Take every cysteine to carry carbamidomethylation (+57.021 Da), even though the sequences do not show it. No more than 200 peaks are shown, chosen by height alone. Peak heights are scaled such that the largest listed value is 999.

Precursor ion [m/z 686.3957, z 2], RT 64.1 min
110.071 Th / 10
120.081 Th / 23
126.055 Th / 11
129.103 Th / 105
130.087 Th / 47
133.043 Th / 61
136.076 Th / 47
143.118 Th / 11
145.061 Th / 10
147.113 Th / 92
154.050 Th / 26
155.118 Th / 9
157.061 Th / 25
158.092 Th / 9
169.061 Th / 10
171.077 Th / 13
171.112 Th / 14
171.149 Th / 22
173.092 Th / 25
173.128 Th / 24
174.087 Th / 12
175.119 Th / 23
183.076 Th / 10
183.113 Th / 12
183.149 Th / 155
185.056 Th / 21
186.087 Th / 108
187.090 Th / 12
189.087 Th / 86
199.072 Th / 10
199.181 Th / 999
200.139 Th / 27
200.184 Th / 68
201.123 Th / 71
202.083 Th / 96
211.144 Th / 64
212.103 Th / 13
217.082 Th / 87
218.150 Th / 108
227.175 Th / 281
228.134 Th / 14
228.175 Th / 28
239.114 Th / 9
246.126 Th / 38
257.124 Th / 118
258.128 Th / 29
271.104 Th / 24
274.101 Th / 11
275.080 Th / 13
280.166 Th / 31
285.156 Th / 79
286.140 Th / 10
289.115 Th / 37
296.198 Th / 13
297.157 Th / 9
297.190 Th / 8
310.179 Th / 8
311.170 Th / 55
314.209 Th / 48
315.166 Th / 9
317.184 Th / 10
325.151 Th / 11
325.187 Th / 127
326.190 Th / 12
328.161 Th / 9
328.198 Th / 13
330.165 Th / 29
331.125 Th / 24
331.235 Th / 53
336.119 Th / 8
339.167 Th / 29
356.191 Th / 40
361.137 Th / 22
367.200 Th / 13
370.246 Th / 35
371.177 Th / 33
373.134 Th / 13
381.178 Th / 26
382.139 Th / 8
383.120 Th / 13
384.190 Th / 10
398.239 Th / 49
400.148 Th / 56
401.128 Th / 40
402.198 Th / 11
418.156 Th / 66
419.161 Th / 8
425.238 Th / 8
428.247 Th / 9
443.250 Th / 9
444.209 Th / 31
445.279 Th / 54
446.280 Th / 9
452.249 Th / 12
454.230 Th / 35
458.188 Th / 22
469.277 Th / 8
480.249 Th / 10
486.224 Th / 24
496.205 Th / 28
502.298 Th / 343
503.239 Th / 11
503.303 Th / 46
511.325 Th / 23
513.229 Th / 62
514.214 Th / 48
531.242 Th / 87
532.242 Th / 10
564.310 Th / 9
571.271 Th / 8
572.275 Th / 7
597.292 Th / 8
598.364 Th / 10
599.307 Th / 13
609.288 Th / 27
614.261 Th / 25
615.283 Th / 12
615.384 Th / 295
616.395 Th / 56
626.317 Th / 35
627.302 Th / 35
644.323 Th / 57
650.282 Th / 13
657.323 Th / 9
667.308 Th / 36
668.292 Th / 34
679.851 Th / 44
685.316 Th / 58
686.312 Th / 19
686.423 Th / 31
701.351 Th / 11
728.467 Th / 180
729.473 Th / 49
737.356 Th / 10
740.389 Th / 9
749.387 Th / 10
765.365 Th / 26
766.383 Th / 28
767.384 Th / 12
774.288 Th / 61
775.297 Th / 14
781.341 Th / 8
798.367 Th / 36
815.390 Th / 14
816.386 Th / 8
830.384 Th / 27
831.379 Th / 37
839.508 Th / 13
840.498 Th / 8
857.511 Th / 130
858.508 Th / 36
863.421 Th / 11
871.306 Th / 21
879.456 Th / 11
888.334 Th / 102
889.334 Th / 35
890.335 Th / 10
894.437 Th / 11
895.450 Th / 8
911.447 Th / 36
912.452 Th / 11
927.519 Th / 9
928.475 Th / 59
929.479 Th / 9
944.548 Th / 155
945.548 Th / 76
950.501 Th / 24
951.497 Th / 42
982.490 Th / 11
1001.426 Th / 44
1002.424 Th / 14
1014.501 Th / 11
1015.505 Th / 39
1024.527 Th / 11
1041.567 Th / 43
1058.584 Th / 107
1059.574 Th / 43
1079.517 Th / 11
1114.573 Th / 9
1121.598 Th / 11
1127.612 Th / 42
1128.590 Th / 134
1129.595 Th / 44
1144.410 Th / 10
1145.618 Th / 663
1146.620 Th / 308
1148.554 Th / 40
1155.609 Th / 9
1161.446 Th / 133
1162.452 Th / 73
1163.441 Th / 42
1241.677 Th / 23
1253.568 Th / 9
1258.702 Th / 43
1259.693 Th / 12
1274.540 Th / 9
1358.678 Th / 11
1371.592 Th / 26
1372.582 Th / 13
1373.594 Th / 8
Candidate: IISNSEIIGNIAK [secure, 99%]
Modifications: none
Elemental formula: C60H106N16O20
Calculated monoisotopic mass: 1370.7769 Da
Mass error: -0.1 ppm
Bond coverage: 12 of 12
From protein: glycerol kinase (LOC101259139, A0A3Q7FRX8)
Species: Solanum lycopersicum
Precursor neutral mass: 1370.777 Da
Residues whose order the peaks leave open: none
Ion assignments: y1-H2O = 129.103, y1-NH3 = 130.087, internal-IG-CO = 143.118, y1 = 147.113, internal-IG = 171.112, internal-SN-CO = 174.087, internal-SE-CO = 189.087, internal-SE-H2O = 199.072, a2 = 199.181, y2-H2O = 200.139, a2 M+1 = 200.184, y2-NH3 = 201.123, internal-SN = 202.083, internal-SE = 217.082, y2 = 218.150, b2 = 227.175, internal-NI = 228.134, internal-SNS-H2O = 271.104, internal-IGN = 285.156, internal-SNS = 289.115, b3-H2O = 296.198, internal-ISN-H2O = 297.157, b3 = 314.209, internal-ISN = 315.166, internal-SEI = 330.165, internal-NSE = 331.125, y3 = 331.235, internal-GNIA = 356.191, internal-IIGN = 398.239, internal-ISNS = 402.198, internal-SNSE = 418.156, internal-SNSE M+1 = 419.161, b4 = 428.247, internal-SEII = 443.250, internal-NSEI = 444.209, y4 = 445.279, y4 M+1 = 446.280, y5 = 502.298, y5 M+1 = 503.303, y11-H2O(2+) = 564.310, y6 = 615.384, b6-H2O = 626.317, b6-NH3 = 627.302, b6 = 644.323, y7 = 728.467, y7 M+1 = 729.473, b7-NH3 = 740.389, y8 = 857.511, y8 M+1 = 858.508, b9 = 927.519, y9 = 944.548, y9 M+1 = 945.548, b10-NH3 = 1024.527, b10 = 1041.567, y10 = 1058.584, y11-H2O = 1127.612, y11-NH3 = 1128.590, y11-NH3 M+1 = 1129.595, y11 = 1145.618, y11 M+1 = 1146.620, y12-NH3 = 1241.677, y12 = 1258.702

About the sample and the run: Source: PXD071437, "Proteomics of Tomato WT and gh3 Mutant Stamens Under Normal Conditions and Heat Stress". The sample was sourced from Solanum lycopersicum. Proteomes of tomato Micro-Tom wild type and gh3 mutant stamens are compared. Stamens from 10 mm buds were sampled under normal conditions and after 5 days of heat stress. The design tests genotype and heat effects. Sample details: strain: Micro-Tom; material: stamens from 10 mm floral buds. Peptides were generated by digestion with trypsin. Instrument: Q Exactive.